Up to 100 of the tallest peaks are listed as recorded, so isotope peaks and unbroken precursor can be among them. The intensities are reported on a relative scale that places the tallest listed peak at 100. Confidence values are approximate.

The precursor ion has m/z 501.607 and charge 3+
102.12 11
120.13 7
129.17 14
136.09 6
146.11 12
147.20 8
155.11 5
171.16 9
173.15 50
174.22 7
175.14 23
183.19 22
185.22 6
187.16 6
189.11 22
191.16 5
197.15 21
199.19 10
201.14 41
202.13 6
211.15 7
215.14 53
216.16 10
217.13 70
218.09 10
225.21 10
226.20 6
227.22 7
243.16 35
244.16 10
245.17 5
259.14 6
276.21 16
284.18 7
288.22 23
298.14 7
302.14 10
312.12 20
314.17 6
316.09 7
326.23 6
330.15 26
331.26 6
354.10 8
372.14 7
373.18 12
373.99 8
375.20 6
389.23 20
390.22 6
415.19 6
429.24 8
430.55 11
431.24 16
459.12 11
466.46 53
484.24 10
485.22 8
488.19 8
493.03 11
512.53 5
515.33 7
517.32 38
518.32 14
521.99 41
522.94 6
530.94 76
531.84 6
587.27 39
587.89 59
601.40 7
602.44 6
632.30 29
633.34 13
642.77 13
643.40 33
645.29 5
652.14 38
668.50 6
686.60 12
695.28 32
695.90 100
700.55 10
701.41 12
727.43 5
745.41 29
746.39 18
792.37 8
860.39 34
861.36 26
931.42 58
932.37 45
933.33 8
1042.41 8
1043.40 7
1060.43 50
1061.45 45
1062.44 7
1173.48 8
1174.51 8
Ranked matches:
1. ISEIEADLDKLTR: almost certain
PTMs: none
Elemental formula: C64H111N17O24
Explained intensity: 46%
Bonds covered: 12 of 12
Precursor neutral mass: 1501.799 Da
Order not fixed by the main ion series: none
What each peak is: 530.94: y9++; 931.42: y8+; 466.46: y8++; 173.15: a2+; 1060.43: y9+; 201.14: b2+; 587.27: y10++; 517.32: y4+; 652.14: y11++; 860.39: y7+; 643.40: b6+; 695.28: y12++; 745.41: y6+; 632.30: y5+; 330.15: b3+; 175.14: y1+; 183.19: b2-H2O+; 312.12: b3-H2O+; 389.23: y3+; 746.39: y6+ iso1; 431.24: y7++; 276.21: y2+; 518.32: y4+ iso1; 633.34: y5+ iso1; 373.18: y6++; 302.14: a3+; 1173.48: y10+; 372.14: y3-NH3+; 390.22: y3+ iso1; 727.43: y6-H2O+

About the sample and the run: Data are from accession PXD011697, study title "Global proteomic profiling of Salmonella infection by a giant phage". Organism(s): Salmonella phage SPN3US. Sample details: material: cells; medium: M9CA medium with glucose. Proteins were subjected to digestion with trypsin. Which instrument? Orbitrap Fusion Lumos. Low-resolution MS/MS; allow 0.5 m/z on fragment masses.